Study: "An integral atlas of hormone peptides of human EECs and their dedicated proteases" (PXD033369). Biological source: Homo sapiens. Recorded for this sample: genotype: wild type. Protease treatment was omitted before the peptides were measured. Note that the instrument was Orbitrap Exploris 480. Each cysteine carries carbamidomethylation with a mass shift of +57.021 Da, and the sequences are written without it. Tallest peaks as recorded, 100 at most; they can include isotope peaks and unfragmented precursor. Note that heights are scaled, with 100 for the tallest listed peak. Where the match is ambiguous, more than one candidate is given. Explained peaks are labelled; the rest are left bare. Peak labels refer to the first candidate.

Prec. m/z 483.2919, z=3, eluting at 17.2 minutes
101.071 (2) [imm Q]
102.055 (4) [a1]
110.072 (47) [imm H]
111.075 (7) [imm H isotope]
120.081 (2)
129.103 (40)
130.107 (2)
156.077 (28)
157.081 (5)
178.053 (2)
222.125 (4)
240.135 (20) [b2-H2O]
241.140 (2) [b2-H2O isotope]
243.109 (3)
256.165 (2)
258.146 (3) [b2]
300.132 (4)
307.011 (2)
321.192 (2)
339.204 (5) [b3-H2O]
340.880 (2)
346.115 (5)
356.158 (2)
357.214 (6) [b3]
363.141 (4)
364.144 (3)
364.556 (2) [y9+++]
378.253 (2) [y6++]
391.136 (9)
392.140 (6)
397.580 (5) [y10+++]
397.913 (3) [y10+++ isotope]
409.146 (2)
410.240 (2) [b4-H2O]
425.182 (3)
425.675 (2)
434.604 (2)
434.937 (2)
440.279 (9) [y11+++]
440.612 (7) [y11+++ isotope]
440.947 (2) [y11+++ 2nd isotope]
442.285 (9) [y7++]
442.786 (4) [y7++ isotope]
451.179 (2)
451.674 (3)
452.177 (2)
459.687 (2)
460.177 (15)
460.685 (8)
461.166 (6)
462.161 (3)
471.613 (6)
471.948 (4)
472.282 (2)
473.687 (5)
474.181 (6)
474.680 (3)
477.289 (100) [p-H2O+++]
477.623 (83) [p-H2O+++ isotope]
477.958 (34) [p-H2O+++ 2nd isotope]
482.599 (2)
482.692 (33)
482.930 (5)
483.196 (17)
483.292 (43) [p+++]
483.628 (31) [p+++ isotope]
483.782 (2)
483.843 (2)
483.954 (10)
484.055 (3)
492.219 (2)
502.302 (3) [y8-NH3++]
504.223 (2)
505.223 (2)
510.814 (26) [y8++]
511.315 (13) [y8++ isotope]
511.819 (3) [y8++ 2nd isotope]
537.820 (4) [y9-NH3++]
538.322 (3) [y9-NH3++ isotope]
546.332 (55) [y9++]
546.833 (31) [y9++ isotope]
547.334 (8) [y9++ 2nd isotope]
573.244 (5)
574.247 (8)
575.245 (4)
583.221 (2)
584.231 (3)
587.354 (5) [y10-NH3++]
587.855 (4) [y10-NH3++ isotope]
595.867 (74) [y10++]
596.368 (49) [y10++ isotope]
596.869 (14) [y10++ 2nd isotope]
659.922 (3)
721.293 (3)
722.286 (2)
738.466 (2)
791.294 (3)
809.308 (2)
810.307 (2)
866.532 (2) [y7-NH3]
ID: EKVAHQLQALRR-(amid)
Probability correct: 99%
Theoretical neutral mass: 1446.8532 Da; Share of listed intensity explained: 69%; Bonds covered: 6 of 11; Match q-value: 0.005; Precursor neutral mass: 1446.854 Da; Stretches of unproven order: L7-R12